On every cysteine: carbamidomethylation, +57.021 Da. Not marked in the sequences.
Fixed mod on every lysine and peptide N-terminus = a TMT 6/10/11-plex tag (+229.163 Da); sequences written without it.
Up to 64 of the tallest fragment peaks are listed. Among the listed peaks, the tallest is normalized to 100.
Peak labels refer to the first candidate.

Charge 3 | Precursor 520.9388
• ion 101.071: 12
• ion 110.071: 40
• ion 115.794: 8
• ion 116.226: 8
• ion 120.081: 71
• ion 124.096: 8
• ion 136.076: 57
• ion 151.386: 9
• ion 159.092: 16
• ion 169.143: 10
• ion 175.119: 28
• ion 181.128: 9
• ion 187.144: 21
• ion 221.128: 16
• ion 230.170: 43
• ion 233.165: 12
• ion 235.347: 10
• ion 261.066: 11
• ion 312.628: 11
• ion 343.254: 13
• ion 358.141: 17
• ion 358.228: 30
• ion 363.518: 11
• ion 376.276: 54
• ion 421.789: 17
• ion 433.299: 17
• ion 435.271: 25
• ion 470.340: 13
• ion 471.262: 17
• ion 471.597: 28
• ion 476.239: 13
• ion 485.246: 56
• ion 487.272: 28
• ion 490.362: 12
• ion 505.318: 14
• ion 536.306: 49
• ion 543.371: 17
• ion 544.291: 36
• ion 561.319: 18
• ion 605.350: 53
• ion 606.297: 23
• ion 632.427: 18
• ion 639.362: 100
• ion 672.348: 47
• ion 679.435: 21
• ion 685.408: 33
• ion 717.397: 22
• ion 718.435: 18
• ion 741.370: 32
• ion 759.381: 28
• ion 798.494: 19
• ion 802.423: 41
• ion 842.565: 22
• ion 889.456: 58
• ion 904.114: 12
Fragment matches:
* 175.12 = y1
* 435.27 = y3
* 639.36 = y5
* 802.42 = y6
* 889.46 = y7
* 358.23 = b1
* 487.27 = b2
* 544.29 = b3
* 672.35 = b4
* 759.38 = b5
* 741.37 = b5-H2O
* 101.07 = imm. Q
* 120.08 = imm. F
* 136.08 = imm. Y
* 230.17 = whole tag
Suggested sequence: QEGQSYGFFLR
Confidence: 0.99
Formula: C69[13C]4H106N17[15N]O20
Error: +0.7 ppm
Explained intensity: 44%
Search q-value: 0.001
Protein: PDZ domain-containing protein (PDZK1, A0ABI7ZKX1)
Taxon: Felis catus
Neutral mass: 1559.795 Da

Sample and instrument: Derived from Felis catus. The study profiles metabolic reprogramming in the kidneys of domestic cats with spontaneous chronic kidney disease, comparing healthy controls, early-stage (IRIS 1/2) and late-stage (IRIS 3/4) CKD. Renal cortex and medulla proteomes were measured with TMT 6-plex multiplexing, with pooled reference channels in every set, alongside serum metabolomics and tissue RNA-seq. The sample: material: kidney medulla. The digest was prepared with trypsin. The mass spectrometer was Orbitrap Fusion Lumos.